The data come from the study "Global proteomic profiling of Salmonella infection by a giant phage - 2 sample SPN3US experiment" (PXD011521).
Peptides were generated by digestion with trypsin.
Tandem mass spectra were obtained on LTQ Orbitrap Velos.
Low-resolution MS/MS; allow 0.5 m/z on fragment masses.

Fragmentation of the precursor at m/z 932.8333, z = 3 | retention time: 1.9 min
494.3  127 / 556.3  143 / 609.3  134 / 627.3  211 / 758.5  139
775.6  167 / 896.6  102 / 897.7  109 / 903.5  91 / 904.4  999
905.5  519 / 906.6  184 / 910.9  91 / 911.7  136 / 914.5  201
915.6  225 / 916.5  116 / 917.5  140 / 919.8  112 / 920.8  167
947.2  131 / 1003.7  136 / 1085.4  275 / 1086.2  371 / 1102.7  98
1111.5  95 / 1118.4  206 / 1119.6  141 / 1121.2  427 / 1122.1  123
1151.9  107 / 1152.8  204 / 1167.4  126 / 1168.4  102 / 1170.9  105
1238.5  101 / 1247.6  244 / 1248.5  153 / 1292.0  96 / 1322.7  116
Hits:
1. TIEIVAPLSGEIVNIEDVPDVVFAEK: highly likely, 90%
Mods: none
Formula: C127H206N28O42
Mass error: -2.3 ppm
Intensity explained: 52%
Bonds covered: 10 of 25
Marked peaks:
904.4  y8
905.5  y8 iso1
1121.2  y21++
1247.6  y11
627.3  b6
775.6  b15++
1248.5  y11 iso1
556.3  b5
1003.7  y9
609.3  b6-H2O
947.2  b18++
494.3  y4
1322.7  b13
897.7  b17++
1170.9  y22++
1102.7  b21++
1292.0  y24++